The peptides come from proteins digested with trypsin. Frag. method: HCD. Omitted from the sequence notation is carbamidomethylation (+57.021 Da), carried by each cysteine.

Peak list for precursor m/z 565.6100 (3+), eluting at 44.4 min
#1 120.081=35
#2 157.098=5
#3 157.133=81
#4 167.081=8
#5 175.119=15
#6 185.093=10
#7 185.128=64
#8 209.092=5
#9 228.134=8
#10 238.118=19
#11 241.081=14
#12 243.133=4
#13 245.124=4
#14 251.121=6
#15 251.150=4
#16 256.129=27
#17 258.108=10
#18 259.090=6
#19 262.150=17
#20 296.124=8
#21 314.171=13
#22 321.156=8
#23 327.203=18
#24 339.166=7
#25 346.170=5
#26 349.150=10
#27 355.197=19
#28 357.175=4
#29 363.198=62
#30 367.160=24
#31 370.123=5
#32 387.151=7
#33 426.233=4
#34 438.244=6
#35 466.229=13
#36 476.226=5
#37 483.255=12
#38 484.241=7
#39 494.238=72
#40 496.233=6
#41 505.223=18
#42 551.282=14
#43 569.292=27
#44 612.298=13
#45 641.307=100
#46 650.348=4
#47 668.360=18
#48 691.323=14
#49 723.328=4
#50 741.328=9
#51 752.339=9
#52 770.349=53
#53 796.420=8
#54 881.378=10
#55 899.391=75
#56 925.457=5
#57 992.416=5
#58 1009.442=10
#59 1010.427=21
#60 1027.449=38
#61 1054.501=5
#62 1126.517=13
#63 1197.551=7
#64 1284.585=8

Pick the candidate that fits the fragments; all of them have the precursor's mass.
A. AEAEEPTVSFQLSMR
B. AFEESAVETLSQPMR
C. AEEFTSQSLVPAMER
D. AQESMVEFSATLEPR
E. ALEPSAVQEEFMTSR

ALEPSAVQEEFMTSR (E). Looking at matched b and y ions, we get 1 for A, 1 for B, 1 for C, 2 for D and 20 for E.

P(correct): 99%
Ions assigned: 641.307: y5 | 157.133: a2 | 899.391: y7 | 494.238: y4 | 185.128: b2 | 363.198: y3 | 770.349: y6 | 1027.449: y8 | 120.081: F immonium | 569.292: b6 | 256.129: internal PSA | 1010.427: y8-17 | 238.118: internal PSA-18 | 355.197: internal PSAV | 505.223: y8-18(2+) | 668.360: b7 | 262.150: y2 | 175.119: y1 | 691.323: y12(2+) | 551.282: b6-18 | 241.081: internal EE-18 | 314.171: b3 | 612.298: internal PSAVQE | 1126.517: y9 | 483.255: internal PSAVQ | 881.378: y7-18 | 258.108: internal QE | 185.093: internal PS | 1009.442: y8-18 | 752.339: y6-18 | 228.134: internal VQ | 321.156: y5(2+) | 1284.585: y11 | 167.081: internal PS-18 | 796.420: b8 | 1197.551: y10 | 387.151: internal QEE | 339.166: internal VQE-18 | 259.090: internal EE | 346.170: y3-17 | 157.098: internal PS-28 | 925.457: b9 | 1054.501: b10 | 476.226: y4-18 | 243.133: internal LE | 245.124: y2-17 | 357.175: internal VQE | 650.348: b7-18